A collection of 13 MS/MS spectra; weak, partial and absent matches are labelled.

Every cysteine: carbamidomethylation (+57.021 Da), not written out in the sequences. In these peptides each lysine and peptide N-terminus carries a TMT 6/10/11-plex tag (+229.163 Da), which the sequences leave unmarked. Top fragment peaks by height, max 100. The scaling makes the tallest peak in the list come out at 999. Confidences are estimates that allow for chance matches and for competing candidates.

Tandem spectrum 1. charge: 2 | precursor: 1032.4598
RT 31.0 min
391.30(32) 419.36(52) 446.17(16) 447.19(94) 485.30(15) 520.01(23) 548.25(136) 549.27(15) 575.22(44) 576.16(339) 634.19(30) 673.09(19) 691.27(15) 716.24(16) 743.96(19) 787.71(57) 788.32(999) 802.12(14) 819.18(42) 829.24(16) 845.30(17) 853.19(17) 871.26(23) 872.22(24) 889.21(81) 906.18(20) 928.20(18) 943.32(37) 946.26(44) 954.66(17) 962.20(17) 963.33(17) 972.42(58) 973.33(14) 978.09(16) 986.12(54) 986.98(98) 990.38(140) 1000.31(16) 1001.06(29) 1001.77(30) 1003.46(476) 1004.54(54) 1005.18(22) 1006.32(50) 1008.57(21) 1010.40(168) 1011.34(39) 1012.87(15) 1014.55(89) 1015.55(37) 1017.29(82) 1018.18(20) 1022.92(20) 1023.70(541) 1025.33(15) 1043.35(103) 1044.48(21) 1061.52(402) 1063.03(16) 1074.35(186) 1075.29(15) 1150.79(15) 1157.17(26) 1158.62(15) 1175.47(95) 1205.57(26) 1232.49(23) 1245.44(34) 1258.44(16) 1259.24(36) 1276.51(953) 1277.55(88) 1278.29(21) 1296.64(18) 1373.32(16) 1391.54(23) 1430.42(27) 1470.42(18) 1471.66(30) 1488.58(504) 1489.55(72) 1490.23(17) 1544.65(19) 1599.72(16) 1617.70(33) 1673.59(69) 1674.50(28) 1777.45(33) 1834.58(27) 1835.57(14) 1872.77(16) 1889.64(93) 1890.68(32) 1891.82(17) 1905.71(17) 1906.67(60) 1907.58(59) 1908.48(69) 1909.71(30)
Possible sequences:
* GCEPDTTAPSGQNESER	99%
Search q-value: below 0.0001; Taxon: Mus musculus
Fragment annotation: 391.30 is y3; 634.19 is y5; 819.18 is y7; 906.18 is y8; 1003.46 is y9; 1074.35 is y10; 1175.47 is y11; 1276.51 is y12; 1391.54 is y13; 1488.58 is y14; 1617.70 is y15; 447.19 is b2; 576.16 is b3; 788.32 is b5; 990.38 is b7; 1061.52 is b8; 1245.44 is b10; 1544.65 is b13; 1673.59 is b14; 1889.64 is b16; 1471.66 is y14-NH3; 871.26 is b6-H2O; 972.42 is b7-H2O; 1043.35 is b8-H2O; 548.25 is a3; 1023.70 is prec-H2O++; 973.33 is b7-H2O M+1; 1004.54 is y9 M+1; 1044.48 is b8-H2O M+1; 1075.29 is y10 M+1; 1277.55 is y12 M+1; 1489.55 is y14 M+1; 1674.50 is b14 M+1; 1890.68 is b16 M+1

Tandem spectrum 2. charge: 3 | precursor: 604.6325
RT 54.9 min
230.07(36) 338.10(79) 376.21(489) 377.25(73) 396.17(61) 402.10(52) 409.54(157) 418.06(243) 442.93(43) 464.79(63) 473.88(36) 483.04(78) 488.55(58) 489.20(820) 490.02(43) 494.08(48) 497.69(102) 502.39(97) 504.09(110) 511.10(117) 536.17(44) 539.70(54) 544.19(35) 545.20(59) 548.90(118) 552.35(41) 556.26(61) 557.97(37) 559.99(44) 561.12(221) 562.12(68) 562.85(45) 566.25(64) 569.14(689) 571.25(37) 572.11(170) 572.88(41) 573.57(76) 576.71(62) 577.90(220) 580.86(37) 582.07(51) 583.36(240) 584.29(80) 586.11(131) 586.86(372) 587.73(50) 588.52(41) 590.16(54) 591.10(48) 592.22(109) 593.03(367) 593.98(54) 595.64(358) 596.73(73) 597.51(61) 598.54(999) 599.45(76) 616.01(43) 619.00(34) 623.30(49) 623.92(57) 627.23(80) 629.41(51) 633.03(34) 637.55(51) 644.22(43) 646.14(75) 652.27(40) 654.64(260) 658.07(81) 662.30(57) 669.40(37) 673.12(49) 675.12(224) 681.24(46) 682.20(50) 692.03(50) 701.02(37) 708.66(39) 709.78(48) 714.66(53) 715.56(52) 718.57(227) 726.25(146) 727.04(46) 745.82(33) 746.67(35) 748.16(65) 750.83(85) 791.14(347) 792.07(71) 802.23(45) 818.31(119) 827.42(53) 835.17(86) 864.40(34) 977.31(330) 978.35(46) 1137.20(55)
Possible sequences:
* DTMDVWCNGQK	99%
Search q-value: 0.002; Taxon: Mus musculus
Fragment annotation: 376.21 is y1; 504.09 is y2; 561.12 is y3; 835.17 is y5; 511.10 is y6++; 692.03 is b4; 791.14 is b5; 977.31 is b6; 489.20 is b6++; 1137.20 is b7; 569.14 is b7++; 654.64 is b9++; 718.57 is b10++; 658.07 is y4-NH3; 418.06 is a2 or y5++; 598.54 is prec-H2O+++; 377.25 is y1 M+1; 562.12 is y3 M+1; 792.07 is b5 M+1; 978.35 is b6 M+1

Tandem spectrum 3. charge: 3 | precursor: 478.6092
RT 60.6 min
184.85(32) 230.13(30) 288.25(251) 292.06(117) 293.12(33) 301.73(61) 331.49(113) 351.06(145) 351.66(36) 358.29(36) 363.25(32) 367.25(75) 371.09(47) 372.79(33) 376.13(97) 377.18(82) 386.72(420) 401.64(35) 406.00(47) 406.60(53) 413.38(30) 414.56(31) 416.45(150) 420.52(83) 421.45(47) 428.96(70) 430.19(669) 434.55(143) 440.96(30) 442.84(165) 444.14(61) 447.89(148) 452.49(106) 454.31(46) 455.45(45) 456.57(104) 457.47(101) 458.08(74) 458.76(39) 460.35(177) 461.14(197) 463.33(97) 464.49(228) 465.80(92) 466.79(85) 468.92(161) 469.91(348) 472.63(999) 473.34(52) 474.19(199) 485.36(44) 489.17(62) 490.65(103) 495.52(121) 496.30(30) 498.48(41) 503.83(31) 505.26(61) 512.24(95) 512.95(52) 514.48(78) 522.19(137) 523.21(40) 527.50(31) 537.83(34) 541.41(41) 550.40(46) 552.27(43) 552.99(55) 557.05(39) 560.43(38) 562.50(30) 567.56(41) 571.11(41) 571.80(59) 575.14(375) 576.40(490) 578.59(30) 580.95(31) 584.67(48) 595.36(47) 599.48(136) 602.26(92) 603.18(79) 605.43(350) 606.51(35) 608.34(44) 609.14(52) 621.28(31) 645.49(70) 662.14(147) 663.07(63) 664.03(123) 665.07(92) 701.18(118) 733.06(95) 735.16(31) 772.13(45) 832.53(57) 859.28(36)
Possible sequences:
* CVLVASPGFVR	99%
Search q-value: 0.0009; Taxon: Mus musculus
Fragment annotation: 575.14 is y5; 288.25 is y5++; 662.14 is y6; 331.49 is y6++; 733.06 is y7; 416.45 is y8++; 489.17 is b2; 602.26 is b3; 701.18 is b4; 386.72 is b5++; 859.28 is b6; 430.19 is b6++; 469.91 is b7-H2O++; 461.14 is a2 or y4-NH3; 472.63 is prec-H2O+++; 663.07 is y6 M+1

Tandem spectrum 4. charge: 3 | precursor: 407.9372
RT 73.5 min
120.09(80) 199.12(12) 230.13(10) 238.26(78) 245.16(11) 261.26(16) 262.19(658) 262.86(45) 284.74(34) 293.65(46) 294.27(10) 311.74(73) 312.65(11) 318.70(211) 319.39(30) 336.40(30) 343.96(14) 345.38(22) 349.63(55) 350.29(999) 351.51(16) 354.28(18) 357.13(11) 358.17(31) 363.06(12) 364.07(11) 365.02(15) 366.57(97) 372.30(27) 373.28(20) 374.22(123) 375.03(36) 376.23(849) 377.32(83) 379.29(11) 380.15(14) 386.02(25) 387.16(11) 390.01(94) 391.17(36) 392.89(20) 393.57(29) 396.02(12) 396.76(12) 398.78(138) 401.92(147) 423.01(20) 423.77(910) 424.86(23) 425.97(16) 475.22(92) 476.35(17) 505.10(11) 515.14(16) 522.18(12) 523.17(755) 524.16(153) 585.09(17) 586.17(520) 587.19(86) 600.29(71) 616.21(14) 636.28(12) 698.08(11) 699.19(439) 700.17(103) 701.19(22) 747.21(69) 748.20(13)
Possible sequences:
* ALTALFK	85%
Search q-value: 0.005; Taxon: Mus musculus
Fragment annotation: 376.23 is y1; 523.17 is y2; 262.19 is y2++; 318.70 is y3++; 586.17 is b4; 293.65 is b4++; 699.19 is b5; 350.29 is b5++; 423.77 is b6++; 358.17 is y1-H2O; 401.92 is prec-H2O+++; 120.09 is Imm-F; 377.32 is y1 M+1; 524.16 is y2 M+1; 587.19 is b4 M+1; 700.17 is b5 M+1

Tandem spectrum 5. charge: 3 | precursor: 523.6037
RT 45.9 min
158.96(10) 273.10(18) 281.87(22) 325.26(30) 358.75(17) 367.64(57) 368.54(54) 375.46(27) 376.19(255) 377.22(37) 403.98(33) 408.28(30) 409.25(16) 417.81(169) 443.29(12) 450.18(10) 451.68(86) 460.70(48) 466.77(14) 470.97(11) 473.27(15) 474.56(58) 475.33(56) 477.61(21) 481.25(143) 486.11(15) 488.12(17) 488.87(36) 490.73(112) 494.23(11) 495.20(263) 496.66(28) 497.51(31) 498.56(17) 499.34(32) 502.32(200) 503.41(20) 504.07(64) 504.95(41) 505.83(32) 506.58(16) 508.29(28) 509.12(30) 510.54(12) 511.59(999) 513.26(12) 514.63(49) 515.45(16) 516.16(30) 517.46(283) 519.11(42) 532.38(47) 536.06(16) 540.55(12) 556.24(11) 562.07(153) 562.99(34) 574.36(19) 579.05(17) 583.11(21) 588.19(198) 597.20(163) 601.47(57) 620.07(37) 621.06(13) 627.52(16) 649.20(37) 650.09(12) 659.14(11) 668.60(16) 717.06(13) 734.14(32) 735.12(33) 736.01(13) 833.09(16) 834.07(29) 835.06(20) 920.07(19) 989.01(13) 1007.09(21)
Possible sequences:
* ENGESSSSWK	98%
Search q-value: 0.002; Taxon: Mus musculus
Fragment annotation: 376.19 is y1; 562.07 is y2; 649.20 is y3; 460.70 is b7++; 504.07 is b8++; 451.68 is b7-H2O++; 495.20 is b8-H2O++; 588.19 is b9-H2O++; 502.32 is a3; 511.59 is y7-H2O++ or y7-NH3++; 517.46 is prec-H2O+++; 377.22 is y1 M+1; 562.99 is y2 M+1; 650.09 is y3 M+1

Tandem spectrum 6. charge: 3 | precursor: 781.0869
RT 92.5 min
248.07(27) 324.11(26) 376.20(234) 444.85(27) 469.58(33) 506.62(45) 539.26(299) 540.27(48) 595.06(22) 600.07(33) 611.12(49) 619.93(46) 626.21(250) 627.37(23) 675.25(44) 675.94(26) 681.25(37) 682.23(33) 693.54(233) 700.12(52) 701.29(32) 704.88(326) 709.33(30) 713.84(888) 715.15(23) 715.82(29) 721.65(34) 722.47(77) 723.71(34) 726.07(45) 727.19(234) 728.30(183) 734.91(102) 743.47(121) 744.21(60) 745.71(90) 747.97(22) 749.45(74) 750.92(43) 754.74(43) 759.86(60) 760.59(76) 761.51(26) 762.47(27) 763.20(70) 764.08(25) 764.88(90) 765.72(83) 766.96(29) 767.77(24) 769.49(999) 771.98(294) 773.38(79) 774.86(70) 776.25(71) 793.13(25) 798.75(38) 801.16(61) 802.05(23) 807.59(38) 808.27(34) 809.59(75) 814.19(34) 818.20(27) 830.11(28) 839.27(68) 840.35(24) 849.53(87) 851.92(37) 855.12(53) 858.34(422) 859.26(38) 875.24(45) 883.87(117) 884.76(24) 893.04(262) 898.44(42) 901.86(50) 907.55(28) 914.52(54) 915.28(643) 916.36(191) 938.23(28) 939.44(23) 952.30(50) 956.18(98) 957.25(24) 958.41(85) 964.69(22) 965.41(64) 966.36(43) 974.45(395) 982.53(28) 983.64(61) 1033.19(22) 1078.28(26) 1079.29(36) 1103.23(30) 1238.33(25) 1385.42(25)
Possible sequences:
* VLGTNSNPPEFTQTSYK	99%
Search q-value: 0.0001; Taxon: Mus musculus
Fragment annotation: 376.20 is y1; 539.26 is y2; 626.21 is y3; 727.19 is y4; 956.18 is y6; 713.84 is y10++; 801.16 is b6; 915.28 is b7; 1385.42 is b11; 693.54 is b11++; 858.34 is b14++; 704.88 is y10-H2O++; 734.91 is b12-H2O++; 849.53 is b14-H2O++; 893.04 is b15-H2O++; 974.45 is b16-H2O++; 540.27 is y2 M+1; 627.37 is y3 M+1; 802.05 is b6 M+1; 916.36 is b7 M+1; 957.25 is y6 M+1

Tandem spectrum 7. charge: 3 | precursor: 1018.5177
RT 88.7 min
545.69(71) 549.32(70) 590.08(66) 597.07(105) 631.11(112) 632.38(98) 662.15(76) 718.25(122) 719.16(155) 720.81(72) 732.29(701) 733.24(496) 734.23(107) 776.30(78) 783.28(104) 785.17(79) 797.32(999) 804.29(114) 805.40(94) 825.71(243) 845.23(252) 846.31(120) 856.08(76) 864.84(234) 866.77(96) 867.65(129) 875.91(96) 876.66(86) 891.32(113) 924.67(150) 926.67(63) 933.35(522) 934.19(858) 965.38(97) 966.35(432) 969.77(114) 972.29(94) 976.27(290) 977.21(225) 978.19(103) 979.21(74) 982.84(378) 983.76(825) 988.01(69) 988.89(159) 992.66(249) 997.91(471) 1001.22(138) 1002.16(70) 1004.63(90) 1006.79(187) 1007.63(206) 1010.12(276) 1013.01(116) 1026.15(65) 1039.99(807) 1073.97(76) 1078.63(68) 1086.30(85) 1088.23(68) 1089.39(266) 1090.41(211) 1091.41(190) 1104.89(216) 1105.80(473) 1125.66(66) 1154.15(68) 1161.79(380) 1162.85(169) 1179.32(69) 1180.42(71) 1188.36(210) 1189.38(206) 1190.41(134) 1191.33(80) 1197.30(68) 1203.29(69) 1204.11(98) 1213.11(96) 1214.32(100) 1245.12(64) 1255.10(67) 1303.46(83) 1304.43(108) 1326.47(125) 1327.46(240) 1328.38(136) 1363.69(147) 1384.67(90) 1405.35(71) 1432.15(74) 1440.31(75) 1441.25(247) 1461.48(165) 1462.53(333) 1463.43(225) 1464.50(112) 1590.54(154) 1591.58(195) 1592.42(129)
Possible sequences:
* VGYLAASQCFHEGTDVIMLTTNQIR	99%
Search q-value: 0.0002; Taxon: Mus musculus
Fragment annotation: 631.11 is y5; 732.29 is y6; 845.23 is y7; 976.27 is y8; 1089.39 is y9; 1188.36 is y10; 1303.46 is y11; 1461.48 is y13; 1590.54 is y14; 1125.66 is y19++; 662.15 is b4; 804.29 is b6; 891.32 is b7; 1179.32 is b9; 1326.47 is b10; 797.32 is b12++; 875.91 is b14++; 933.35 is b15++; 982.84 is b16++; 1039.99 is b17++; 1104.89 is b18++; 1161.79 is b19++; 1440.31 is b24++; 776.30 is a6; 846.31 is y7 M+1; 977.21 is y8 M+1; 1090.41 is y9 M+1

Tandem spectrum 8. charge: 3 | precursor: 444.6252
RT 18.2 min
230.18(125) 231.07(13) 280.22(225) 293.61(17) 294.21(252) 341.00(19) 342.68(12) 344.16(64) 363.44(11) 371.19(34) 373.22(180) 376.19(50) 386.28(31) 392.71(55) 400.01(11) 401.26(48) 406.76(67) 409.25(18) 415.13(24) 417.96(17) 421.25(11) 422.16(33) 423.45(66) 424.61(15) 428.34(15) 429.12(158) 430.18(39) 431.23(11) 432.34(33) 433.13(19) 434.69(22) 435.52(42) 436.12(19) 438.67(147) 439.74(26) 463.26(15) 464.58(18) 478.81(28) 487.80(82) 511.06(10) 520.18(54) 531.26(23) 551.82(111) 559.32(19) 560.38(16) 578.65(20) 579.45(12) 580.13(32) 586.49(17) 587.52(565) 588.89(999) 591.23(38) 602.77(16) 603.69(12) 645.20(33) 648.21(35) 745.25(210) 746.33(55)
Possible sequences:
* KPGAGSK	99%
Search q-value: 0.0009; Taxon: Mus musculus
Fragment annotation: 376.19 is y1; 520.18 is y3; 591.23 is y4; 648.21 is y5; 745.25 is y6; 373.22 is y6++; 294.21 is b1++; 371.19 is b3++; 406.76 is b4++; 478.81 is b6++; 438.67 is prec-H2O+++; 746.33 is y6 M+1

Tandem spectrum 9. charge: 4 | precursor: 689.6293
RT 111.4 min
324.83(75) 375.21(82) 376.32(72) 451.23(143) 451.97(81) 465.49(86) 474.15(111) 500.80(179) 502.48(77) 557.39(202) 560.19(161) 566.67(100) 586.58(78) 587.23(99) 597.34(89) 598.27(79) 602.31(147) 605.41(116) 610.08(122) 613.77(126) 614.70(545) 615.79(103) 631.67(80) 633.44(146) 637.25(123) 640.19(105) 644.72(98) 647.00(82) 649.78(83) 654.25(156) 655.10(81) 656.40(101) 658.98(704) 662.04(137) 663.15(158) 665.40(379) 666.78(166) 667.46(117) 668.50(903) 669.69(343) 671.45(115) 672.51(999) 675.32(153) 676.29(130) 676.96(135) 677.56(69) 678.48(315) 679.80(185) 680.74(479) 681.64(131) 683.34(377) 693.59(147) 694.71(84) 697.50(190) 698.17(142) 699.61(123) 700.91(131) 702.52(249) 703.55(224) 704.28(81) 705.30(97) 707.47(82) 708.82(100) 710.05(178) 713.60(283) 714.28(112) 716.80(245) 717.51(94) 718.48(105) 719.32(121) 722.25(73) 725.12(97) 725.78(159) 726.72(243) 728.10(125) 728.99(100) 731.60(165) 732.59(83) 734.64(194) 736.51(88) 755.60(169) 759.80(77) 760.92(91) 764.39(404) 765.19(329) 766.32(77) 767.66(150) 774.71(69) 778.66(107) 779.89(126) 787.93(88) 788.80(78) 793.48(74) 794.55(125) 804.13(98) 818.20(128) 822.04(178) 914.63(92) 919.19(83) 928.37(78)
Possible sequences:
* MGVEAVIALLEATPETPACVVSLR	90%
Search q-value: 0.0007; Taxon: Mus musculus
Fragment annotation: 375.21 is y3; 665.40 is y12++; 700.91 is y13++; 822.04 is y15++; 717.51 is b5; 764.39 is b13++

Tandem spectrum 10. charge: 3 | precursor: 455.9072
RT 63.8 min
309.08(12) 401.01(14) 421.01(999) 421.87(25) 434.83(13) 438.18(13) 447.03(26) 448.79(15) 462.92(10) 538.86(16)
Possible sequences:
* QDPNAPPQNR	60%
Fragment annotation: 447.03 is y8++

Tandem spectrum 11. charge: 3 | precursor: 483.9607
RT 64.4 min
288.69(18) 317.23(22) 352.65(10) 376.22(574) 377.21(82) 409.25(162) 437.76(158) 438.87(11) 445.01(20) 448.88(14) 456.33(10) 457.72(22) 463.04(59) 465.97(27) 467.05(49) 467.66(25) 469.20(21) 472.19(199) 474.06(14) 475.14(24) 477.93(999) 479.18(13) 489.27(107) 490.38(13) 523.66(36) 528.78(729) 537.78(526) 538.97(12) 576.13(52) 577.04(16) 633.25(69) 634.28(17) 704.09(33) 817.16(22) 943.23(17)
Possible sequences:
* TSATGGLGSIK	99%
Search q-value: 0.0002; Taxon: Mus musculus
Fragment annotation: 376.22 is y1; 576.13 is y3; 633.25 is y4; 317.23 is y4++; 704.09 is b6; 817.16 is b7; 409.25 is b7++; 437.76 is b8++; 537.78 is b10++; 528.78 is b10-H2O++; 489.27 is y2 or b3; 477.93 is prec-H2O+++; 377.21 is y1 M+1; 577.04 is y3 M+1; 634.28 is y4 M+1

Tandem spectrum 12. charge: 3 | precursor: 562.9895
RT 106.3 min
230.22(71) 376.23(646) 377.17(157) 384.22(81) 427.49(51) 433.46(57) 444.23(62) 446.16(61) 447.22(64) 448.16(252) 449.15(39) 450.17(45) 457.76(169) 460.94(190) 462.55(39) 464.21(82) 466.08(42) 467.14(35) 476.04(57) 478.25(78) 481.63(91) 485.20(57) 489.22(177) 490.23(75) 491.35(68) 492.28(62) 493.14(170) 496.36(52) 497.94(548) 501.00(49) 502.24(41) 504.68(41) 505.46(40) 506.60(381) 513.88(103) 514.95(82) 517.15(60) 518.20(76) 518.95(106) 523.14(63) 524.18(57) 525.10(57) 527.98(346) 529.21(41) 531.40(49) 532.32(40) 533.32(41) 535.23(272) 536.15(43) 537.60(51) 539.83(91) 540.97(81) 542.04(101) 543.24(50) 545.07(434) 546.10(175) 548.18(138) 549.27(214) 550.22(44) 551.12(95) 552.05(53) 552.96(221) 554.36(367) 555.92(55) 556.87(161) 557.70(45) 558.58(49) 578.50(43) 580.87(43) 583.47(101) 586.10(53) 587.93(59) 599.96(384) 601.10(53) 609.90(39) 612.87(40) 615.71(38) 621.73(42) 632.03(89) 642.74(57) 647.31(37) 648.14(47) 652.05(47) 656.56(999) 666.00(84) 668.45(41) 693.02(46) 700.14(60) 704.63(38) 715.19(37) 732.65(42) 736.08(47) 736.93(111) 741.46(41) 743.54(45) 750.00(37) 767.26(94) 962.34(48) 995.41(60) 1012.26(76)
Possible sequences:
* MAFDLIDYLK	90%
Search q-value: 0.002; Taxon: Mus musculus
Fragment annotation: 376.23 is y1; 489.22 is y2; 767.26 is y4; 384.22 is y4++; 460.94 is b6++; 599.96 is b8++; 656.56 is b9++; 377.17 is y1 M+1; 490.23 is y2 M+1

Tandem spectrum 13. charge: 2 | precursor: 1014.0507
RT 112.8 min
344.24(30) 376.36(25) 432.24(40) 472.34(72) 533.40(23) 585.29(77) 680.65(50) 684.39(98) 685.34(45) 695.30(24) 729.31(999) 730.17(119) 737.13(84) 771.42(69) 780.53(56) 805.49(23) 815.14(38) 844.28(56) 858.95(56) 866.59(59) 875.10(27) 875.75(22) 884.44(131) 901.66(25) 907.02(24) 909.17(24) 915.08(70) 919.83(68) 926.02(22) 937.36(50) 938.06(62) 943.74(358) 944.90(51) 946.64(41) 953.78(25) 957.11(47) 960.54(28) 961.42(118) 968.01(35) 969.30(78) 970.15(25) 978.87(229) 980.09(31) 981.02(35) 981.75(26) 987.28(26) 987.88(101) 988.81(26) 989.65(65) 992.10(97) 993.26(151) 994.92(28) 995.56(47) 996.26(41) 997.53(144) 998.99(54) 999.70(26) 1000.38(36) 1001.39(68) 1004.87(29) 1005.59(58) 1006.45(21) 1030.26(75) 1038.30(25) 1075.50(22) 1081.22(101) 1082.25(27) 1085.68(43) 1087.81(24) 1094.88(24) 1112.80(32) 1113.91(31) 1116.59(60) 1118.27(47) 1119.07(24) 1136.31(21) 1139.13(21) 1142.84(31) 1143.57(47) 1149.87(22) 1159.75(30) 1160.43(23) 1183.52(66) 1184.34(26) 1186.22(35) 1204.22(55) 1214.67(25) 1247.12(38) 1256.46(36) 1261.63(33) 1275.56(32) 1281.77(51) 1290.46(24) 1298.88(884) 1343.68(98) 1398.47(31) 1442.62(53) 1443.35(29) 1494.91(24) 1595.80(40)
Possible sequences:
* NQIVSLLWDPVTPCR	99%
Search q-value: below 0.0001; Taxon: Mus musculus
Fragment annotation: 432.24 is y3; 729.31 is y6; 844.28 is y7; 1143.57 is y9; 1343.68 is y11; 1442.62 is y12; 344.24 is b1; 472.34 is b2; 585.29 is b3; 684.39 is b4; 771.42 is b5; 884.44 is b6; 997.53 is b7; 1298.88 is b9; 1494.91 is b11; 1595.80 is b12; 685.34 is b4 M+1; 730.17 is y6 M+1

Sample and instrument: The sample derives from Mus musculus. Protease used: trypsin. Precursor fragmentation: CID. Fragment masses are of low resolution, good to about 0.5 m/z.